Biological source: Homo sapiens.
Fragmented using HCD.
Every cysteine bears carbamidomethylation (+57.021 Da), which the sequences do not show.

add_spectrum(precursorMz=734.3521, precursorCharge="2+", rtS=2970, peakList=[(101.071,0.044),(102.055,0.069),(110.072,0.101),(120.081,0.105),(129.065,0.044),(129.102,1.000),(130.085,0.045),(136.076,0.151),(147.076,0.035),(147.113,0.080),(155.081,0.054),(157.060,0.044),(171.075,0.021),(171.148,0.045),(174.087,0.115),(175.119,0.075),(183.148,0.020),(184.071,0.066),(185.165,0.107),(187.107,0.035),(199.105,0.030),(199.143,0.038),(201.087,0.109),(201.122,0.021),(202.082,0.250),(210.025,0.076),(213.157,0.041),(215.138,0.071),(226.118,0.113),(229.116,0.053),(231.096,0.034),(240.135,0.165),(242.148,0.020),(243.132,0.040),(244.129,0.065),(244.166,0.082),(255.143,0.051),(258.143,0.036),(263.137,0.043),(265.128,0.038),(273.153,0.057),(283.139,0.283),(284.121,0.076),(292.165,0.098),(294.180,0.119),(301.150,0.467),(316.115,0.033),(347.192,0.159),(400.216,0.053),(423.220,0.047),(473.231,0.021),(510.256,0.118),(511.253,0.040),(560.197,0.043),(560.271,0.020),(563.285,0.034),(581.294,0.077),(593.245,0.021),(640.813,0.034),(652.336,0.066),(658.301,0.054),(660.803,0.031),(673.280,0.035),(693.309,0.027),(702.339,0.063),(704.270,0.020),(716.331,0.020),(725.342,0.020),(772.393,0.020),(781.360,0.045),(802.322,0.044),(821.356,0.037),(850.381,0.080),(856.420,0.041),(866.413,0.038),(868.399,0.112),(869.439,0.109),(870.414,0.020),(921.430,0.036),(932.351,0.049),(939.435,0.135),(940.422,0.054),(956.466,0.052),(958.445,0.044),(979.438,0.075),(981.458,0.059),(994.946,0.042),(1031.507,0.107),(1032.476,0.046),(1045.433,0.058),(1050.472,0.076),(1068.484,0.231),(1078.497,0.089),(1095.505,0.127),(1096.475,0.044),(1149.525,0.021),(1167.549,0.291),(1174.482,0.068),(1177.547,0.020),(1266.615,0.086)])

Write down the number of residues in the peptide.
Residue count: 14.

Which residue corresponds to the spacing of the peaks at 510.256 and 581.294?
Gap of 71.038 observed, consistent with residue mass 71.037 for alanine (A).

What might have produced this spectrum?
NSVVEASEAAYKEA
Reliability: secure, 99%

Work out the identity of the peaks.
347.192: y3 +KEA, 510.256: y4 +Y, 581.294: y5 +A, 652.336: y6 +A, 868.399: y8 +SE, 939.435: y9 +A, 1068.484: y10 +E, 1167.549: y11 +V, 1266.615: y12 +V, 202.082: b2 +NS, 301.150: b3 +V, 400.216: b4 +V, 958.445: b10, 201.087: y2-H2O, 563.285: y5-H2O, 850.381: y8-H2O, 921.430: y9-H2O, 1050.472: y10-H2O, 1149.525: y11-H2O, 184.071: b2-H2O, 283.139: b3-H2O, 284.121: b3-NH3, 511.253: b5-H2O, 174.087: a2, 273.153: a3, 725.342: parent-H2O^2+, 171.148: internal-VV-CO, 187.107: internal-SV, 199.143: internal-VV, 201.122: internal-VE-CO, 229.116: internal-VE, 240.135: internal-KE-H2O, 258.143: internal-KE, 292.165: internal-YK, 102.055: Imm-E, 136.076: Imm-Y

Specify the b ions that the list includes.
b2, b3, b4 and b10.

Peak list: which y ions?
y3, y4, y5, y6, y8, y9, y10, y11 and y12.